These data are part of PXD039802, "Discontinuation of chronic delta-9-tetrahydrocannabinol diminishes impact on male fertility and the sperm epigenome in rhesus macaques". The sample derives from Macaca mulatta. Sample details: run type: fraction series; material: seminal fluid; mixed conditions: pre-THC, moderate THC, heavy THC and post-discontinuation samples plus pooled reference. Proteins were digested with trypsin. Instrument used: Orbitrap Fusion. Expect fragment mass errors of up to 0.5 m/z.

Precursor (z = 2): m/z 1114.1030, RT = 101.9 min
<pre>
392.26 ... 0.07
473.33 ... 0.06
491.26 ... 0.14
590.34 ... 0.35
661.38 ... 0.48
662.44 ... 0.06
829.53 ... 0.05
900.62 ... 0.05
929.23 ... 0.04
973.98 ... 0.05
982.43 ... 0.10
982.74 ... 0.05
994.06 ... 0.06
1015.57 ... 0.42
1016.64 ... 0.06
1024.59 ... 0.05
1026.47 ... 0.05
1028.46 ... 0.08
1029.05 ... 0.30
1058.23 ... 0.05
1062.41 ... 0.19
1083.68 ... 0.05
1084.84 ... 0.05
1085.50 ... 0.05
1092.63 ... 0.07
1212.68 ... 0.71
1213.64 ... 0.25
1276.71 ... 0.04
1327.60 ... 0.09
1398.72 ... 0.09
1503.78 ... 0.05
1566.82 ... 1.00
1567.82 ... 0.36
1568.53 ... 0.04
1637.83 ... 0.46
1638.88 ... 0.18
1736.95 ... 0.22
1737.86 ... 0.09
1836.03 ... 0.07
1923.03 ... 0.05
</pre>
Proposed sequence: (+304.21)-SVVAPAADGGFNLTSTFLR 0.99
Modifications: a TMTpro tag on the N-terminus
Formula: C94[13C]7H160N24[15N]2O30
Monoisotopic mass: 2226.1969 Da
Precursor error: -2.5 ppm
Backbone bonds with an ion: 9 of 18
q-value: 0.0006
Measured neutral mass: 2226.191 Da
Residues whose order the peaks leave open: P5-A6, G9-F11, N12-L13, T14-R19
Peak assignments: 392.26 is b(1); 473.33 is b(2)-H2O; 491.26 is b(2); 590.34 is b(3); 661.38 is b(4); 662.44 is b(4) M+1; 829.53 is b(6); 900.62 is b(7); 1015.57 is b(8); 1016.64 is b(8) M+1; 1212.68 is y(11); 1213.64 is y(11) M+1; 1276.71 is b(11); 1327.60 is y(12); 1398.72 is y(13); 1503.78 is b(13); 1566.82 is y(15); 1567.82 is y(15) M+1; 1637.83 is y(16); 1638.88 is y(16) M+1; 1736.95 is y(17); 1737.86 is y(17) M+1; 1836.03 is y(18); 1923.03 is b(17)-NH3